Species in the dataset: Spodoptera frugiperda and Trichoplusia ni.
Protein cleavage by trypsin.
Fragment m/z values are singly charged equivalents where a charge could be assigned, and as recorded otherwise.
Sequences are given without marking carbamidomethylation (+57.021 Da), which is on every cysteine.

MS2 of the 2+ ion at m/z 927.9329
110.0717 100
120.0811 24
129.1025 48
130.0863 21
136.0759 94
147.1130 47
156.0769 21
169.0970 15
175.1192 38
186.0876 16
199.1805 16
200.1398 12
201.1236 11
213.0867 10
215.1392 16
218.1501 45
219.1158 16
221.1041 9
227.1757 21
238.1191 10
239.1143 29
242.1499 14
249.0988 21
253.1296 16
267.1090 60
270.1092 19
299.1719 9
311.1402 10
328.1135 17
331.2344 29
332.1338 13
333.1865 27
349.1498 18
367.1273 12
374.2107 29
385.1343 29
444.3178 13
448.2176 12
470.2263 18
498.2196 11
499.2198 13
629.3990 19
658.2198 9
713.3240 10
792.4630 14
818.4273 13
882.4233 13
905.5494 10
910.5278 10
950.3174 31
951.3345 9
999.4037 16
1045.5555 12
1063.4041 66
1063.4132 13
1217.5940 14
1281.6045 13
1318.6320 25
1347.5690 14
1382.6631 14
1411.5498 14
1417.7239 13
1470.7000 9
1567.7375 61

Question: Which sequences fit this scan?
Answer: HEM[Oxidation]DEYELYGQLLAK, very strong, 99%

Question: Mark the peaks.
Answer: immonium H (110.0717), y1-H2O (129.1025), y1-NH3 (130.0863), immonium Y (136.0759), y1 (147.1130), internal GQ (186.0876), internal LL-CO (199.1805), y2-H2O (200.1398), y2-NH3 (201.1236), y2 (218.1501), internal LL (227.1757), a2 (239.1143), internal QL (242.1499), b2-H2O (249.0988), b2 (267.1090), internal GQL (299.1719), y3 (331.2344), internal YGQ (349.1498), y4 (444.3178), y6 (629.3990), b5 (658.2198), y7 (792.4630), y8 (905.5494), b7 (950.3174), b8-CH4SO (999.4037), b8 (1063.4041), b11 (1411.5498)